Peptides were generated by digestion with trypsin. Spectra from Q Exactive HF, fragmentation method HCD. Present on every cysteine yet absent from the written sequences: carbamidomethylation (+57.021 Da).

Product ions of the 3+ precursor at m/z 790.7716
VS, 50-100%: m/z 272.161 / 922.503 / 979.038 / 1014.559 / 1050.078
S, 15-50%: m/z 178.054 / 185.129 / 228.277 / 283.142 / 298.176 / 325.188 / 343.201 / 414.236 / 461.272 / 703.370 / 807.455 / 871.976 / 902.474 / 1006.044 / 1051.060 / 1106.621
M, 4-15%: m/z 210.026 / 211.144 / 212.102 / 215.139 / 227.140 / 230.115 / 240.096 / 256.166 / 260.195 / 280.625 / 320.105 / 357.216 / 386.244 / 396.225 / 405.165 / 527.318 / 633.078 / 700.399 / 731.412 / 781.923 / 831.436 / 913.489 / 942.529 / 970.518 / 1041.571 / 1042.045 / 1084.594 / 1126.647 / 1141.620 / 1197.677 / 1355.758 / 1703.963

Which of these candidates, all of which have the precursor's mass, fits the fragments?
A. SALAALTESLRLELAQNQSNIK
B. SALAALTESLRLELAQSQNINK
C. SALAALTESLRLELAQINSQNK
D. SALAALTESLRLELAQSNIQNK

Choose A, SALAALTESLRLELAQNQSNIK.

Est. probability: 0.99
Annotated peaks:
ion	m/z
y2	260.195
y4	461.272
y6	703.370
y7	831.436
y8	902.474
y14^2	807.455
y15^2	871.976
y16^2	922.503
y17^2	979.038
y18^2	1014.559
y19^2	1050.078
y20^2	1106.621
b3	272.161
b4	343.201
b5	414.236
b6	527.318
b13	1355.758
y3-NH3	357.216
y16-H2O^2	913.489
y17-NH3^2	970.518
y18-NH3^2	1006.044
y19-NH3^2	1041.571
b4-H2O	325.188
b5-H2O	396.225
internal AL	185.129
internal LT	215.139
internal ALA	256.166